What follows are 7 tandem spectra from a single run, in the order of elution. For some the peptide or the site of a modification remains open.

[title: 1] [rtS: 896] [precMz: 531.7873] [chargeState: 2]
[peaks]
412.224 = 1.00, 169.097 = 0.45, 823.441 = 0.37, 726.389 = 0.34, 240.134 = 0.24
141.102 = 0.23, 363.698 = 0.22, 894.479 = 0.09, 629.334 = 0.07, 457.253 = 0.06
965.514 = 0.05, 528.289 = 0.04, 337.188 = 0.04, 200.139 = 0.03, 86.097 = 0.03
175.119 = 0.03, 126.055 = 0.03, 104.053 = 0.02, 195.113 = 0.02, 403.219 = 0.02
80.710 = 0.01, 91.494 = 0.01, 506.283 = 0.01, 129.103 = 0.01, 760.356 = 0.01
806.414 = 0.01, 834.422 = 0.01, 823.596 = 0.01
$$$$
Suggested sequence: PAAPPTAPNAR
Confidence: confident
Residues whose order the peaks leave open: P8-A10
What each peak is: 412.22 (y8 2+); 169.10 (b2); 823.44 (y8); 726.39 (y7); 240.13 (b3); 141.10 (a2); 363.70 (y7 2+); 894.48 (y9); 629.33 (y6); 457.25 (y4); 965.51 (y10); 528.29 (y5); 337.19 (b4); 175.12 (y1); 195.11 (int PP); 403.22 (y8-H2O 2+); 806.41 (y8-NH3)

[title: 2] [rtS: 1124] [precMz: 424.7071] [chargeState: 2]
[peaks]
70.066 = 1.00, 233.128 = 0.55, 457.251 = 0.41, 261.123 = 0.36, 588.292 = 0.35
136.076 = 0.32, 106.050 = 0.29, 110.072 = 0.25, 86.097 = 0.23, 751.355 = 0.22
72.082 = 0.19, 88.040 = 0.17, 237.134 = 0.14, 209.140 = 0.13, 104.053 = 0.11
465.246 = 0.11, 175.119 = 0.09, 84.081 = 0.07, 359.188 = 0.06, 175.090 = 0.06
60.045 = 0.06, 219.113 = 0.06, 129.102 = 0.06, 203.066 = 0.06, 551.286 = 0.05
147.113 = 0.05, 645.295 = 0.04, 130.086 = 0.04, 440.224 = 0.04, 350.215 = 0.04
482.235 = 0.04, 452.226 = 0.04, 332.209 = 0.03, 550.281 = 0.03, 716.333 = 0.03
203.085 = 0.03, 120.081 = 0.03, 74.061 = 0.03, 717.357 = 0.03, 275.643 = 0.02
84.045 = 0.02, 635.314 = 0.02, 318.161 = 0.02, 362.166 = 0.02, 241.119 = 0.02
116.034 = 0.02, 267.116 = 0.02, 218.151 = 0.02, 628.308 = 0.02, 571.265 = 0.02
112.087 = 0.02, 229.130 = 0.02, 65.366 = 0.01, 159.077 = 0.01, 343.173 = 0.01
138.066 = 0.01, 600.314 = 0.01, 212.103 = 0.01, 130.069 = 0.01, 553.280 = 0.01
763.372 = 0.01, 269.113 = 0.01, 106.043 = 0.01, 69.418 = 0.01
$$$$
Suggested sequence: PYMPNAR
Confidence: fairly confident
Residues whose order the peaks leave open: P4-A6
What each peak is: 70.07 (Imm-P); 233.13 (a2); 457.25 (y4); 261.12 (b2); 588.29 (y5); 136.08 (Imm-Y); 751.36 (y6); 104.05 (Imm-M); 175.12 (y1); 440.22 (y4-NH3); 571.27 (y5-NH3); 112.09 (Imm-R-NH3); 229.13 (y4 2+); 343.17 (y3-NH3); 212.10 (int PN)

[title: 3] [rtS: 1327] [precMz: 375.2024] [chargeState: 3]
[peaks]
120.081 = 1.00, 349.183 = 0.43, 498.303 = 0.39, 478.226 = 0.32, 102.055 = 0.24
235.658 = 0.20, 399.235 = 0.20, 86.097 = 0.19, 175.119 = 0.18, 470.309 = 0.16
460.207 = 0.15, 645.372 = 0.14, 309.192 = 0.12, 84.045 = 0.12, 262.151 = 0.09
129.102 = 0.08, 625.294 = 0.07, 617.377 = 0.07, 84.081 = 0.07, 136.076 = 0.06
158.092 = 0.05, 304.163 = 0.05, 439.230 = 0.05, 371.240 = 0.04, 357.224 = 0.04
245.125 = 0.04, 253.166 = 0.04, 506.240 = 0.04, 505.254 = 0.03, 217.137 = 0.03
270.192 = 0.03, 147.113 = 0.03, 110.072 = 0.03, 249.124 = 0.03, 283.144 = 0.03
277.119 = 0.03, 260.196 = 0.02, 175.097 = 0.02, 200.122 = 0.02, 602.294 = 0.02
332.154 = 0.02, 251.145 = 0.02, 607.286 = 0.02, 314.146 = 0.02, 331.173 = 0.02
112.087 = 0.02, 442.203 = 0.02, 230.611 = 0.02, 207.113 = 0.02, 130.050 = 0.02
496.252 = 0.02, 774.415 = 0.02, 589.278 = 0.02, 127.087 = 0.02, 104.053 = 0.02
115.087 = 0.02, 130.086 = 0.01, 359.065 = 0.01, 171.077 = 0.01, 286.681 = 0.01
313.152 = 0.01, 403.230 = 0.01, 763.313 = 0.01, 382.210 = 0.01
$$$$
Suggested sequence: IREVFESSR picked at isotope +1
Confidence: confident
Residues whose order the peaks leave open: none
What each peak is: 120.08 (Imm-F); 349.18 (y3); 498.30 (b4); 478.23 (y4); 102.06 (Imm-E); 399.24 (b3); 86.10 (Imm-L/I); 175.12 (y1); 470.31 (a4); 645.37 (b5); 84.05 (Imm-E-H2O); 262.15 (y2); 625.29 (y5); 617.38 (a5); 158.09 (y1-NH3); 371.24 (a3); 245.13 (y2-NH3); 253.17 (b2-NH3); 505.25 (y8 2+); 270.19 (b2); 249.12 (int FE-CO); 277.12 (int FE); 175.10 (y3 2+); 200.12 (b3 2+); 332.15 (y3-NH3); 607.29 (y5-H2O); 331.17 (y3-H2O); 112.09 (Imm-R-NH3); 230.61 (y4-H2O 2+); 496.25 (y8-H2O 2+); 774.42 (b6); 127.09 (b2-NH3 2+); 313.15 (y5 2+); 382.21 (b3-NH3)

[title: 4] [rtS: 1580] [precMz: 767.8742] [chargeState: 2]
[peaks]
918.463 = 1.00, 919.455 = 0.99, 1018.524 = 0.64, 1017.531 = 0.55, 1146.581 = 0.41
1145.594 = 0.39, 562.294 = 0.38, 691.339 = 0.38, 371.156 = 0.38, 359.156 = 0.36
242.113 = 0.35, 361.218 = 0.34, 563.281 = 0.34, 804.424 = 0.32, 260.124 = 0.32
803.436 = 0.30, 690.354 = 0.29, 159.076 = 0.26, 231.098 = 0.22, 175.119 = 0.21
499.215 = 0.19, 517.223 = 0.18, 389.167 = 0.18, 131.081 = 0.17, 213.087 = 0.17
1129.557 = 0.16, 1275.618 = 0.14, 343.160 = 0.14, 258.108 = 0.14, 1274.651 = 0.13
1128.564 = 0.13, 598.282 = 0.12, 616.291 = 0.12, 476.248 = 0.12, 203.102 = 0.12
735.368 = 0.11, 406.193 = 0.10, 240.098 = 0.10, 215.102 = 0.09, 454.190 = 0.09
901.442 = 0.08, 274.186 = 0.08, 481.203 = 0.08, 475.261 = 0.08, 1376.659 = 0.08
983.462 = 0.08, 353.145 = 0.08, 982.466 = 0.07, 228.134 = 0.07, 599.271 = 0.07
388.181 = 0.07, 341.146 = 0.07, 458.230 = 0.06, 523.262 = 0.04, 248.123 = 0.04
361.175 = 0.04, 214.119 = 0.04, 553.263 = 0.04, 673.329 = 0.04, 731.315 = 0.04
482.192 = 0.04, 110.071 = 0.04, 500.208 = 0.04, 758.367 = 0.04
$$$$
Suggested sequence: SATEQVDLQSN[+0.9840]SVR
Confidence: leaning
Other contenders: SATEQVDLQ[+0.9840]SNSVR [doubtful]
Too few site-determining ions to place the modification firmly.
What each peak is (best match): 919.46 (y8); 1018.52 (y9); 1146.58 (y10); 691.34 (y6); 371.16 (b4-H2O); 359.16 (int TEQ); 242.11 (b3-H2O); 361.22 (y3); 563.28 (y5); 804.42 (y7); 260.12 (b3); 159.08 (b2); 231.10 (int TE); 175.12 (y1); 499.22 (b5-H2O); 517.22 (b5); 389.17 (b4); 131.08 (a2); 213.09 (int TE-H2O); 1129.56 (y10-NH3); 1275.62 (y11); 343.16 (int QVD); 258.11 (int EQ); 1128.56 (y10-H2O); 598.28 (b6-H2O); 616.29 (b6); 476.25 (y4); 203.10 (int TE-CO); 240.10 (int EQ-H2O); 215.10 (int VD); 901.44 (y8-H2O); 274.19 (y2); 1376.66 (y12); 228.13 (int QV); 599.27 (b6-NH3); 341.15 (int TEQ-H2O); 458.23 (y4-H2O); 673.33 (y6-H2O); 731.32 (b7); 500.21 (b5-NH3)

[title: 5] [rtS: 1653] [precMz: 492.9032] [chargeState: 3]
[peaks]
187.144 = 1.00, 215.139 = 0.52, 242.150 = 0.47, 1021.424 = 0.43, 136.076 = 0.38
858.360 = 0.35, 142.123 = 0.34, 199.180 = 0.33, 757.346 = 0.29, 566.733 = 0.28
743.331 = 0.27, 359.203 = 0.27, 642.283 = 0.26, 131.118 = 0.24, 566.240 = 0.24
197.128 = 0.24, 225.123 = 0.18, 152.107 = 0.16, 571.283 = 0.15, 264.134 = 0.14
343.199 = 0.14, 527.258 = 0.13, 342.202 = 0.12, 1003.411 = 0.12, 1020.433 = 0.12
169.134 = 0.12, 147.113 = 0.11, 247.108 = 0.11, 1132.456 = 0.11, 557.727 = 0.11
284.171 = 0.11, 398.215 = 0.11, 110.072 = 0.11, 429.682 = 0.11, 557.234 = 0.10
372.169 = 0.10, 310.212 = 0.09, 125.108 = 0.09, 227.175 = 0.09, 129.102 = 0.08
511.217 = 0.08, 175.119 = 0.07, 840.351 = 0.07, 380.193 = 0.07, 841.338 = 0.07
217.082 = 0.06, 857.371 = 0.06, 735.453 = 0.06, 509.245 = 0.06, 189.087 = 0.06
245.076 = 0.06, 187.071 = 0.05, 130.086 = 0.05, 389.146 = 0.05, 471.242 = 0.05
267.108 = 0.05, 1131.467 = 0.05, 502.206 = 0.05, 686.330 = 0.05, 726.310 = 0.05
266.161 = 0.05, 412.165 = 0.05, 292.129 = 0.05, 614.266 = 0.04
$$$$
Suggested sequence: LTLQYN[+0.9840]TDENHK
Confidence: confident
Residues whose order the peaks leave open: L1-T2, L3-Q4
What each peak is: 187.14 (a2); 215.14 (b2); 242.15 (int LQ); 1021.42 (y8); 136.08 (Imm-Y); 858.36 (y7); 566.73 (y9-NH3 2+); 743.33 (y6); 642.28 (y5); 566.24 (y9-H2O 2+); 197.13 (b2-H2O); 264.13 (y4 2+); 343.20 (int TLQ); 527.26 (y4); 1003.41 (y8-H2O); 147.11 (y1); 1132.46 (y9-NH3); 284.17 (y2); 398.22 (y3); 110.07 (Imm-H); 429.68 (y7 2+); 372.17 (y6 2+); 310.21 (b3-H2O); 129.10 (y1-H2O); 511.22 (y8 2+); 840.35 (y7-H2O); 841.34 (y7-NH3); 217.08 (int N[+0.9840]T); 509.25 (y4-H2O); 189.09 (int N[+0.9840]T-CO); 245.08 (int DE); 130.09 (y1-NH3); 1131.47 (y9-H2O); 502.21 (y8-H2O 2+); 726.31 (y6-NH3); 266.16 (y2-H2O); 292.13 (int QY)

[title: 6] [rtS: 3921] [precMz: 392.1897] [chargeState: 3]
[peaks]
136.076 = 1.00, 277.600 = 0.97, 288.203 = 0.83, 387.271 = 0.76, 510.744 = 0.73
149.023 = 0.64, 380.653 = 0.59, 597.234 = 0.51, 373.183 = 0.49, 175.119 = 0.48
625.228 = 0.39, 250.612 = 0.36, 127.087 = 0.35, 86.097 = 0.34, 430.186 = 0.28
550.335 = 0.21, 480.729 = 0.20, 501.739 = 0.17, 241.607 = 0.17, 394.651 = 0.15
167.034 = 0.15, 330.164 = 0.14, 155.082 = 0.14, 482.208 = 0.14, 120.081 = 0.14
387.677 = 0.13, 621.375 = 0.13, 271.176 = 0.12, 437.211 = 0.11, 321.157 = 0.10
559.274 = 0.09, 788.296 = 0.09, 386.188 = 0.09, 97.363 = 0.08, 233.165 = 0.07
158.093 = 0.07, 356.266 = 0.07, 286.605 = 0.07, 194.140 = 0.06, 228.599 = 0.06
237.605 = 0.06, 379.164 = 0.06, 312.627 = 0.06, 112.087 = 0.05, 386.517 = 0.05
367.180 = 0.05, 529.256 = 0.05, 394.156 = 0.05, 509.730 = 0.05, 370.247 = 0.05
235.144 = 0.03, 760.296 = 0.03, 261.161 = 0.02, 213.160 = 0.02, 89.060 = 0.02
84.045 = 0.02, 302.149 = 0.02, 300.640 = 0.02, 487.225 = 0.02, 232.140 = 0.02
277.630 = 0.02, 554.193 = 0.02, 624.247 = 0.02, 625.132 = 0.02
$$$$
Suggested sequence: GPFVDAYVLR with a calcium ion in place of two protons (+37.947 Da) (unlocalised)
Confidence: fairly confident
What each peak is: 136.08 (Imm-Y); 288.20 (y2); 387.27 (y3); 510.74 (y8 2+); 597.23 (a6); 373.18 (y9 3+); 175.12 (y1); 625.23 (b6); 127.09 (a2); 86.10 (Imm-L/I); 550.34 (y4); 501.74 (y8-H2O 2+); 155.08 (b2); 120.08 (Imm-F); 387.68 (y6 2+); 621.38 (y5); 271.18 (y2-NH3); 437.21 (y7 2+); 559.27 (y9 2+); 788.30 (b7); 386.19 (prec-H2O 3+); 158.09 (y1-NH3); 194.14 (y3 2+); 379.16 (y6-NH3 2+); 112.09 (Imm-R-NH3); 386.52 (prec-NH3 3+); 370.25 (y3-NH3); 760.30 (a7); 213.16 (int VL); 302.15 (b3); 554.19 (b5)

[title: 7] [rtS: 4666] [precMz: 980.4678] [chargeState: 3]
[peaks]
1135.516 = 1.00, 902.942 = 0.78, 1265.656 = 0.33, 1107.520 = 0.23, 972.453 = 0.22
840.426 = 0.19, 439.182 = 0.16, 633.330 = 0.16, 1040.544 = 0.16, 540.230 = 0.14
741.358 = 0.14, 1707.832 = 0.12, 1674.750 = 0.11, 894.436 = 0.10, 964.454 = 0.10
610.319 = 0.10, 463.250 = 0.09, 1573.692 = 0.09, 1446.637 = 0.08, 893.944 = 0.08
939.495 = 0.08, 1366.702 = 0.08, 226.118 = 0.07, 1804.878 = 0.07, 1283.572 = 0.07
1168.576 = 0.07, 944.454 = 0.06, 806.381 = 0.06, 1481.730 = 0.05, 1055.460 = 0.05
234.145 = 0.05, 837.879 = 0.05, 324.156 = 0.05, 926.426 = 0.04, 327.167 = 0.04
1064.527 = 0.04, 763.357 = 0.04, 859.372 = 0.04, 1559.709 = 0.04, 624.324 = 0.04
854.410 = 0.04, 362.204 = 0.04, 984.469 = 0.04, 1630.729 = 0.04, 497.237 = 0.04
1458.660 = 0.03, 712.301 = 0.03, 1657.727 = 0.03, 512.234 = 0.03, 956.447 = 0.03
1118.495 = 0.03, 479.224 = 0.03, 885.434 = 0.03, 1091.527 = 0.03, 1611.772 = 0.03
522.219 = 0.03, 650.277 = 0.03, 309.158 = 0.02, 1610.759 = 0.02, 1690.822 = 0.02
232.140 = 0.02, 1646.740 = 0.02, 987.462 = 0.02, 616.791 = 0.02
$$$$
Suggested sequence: GNPGDRDFIYPPEDTPQTVVMFTQSK
Confidence: confident
Residues whose order the peaks leave open: G1-D7, P16-Q17, S25-K26
What each peak is: 1135.52 (b10); 902.94 (y16 2+); 1265.66 (y11); 1107.52 (a10); 972.45 (b9); 840.43 (y7); 439.18 (int PPED); 633.33 (y11 2+); 1040.54 (y9); 540.23 (int PPEDT); 741.36 (y6); 1707.83 (y15); 1674.75 (b15); 894.44 (y16-NH3 2+); 610.32 (y5); 463.25 (y4); 1573.69 (b14); 893.94 (y16-H2O 2+); 939.50 (y8); 1366.70 (y12); 226.12 (int PQ); 1804.88 (y16); 944.45 (a9); 1481.73 (y13); 234.15 (y2); 837.88 (b15 2+); 324.16 (int PPE); 327.17 (int TPQ); 859.37 (b8); 624.32 (y11-H2O 2+); 854.41 (y15 2+); 362.20 (y3); 984.47 (y17 2+); 1458.66 (b13); 712.30 (b7); 1118.50 (b10-NH3); 1611.77 (y14 isotope); 309.16 (int TPQ-H2O); 1610.76 (y14); 1646.74 (a15); 616.79 (b11 2+)

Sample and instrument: The sample originates from Paracoccus denitrificans SD1. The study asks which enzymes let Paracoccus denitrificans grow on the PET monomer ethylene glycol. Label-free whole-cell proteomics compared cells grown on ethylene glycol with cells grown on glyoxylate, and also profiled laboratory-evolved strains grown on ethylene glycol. Sample details: material: cells. Proteins were cut into peptides with trypsin. For these measurements the instrument was Orbitrap Exploris 480 and fragmentation was done by HCD.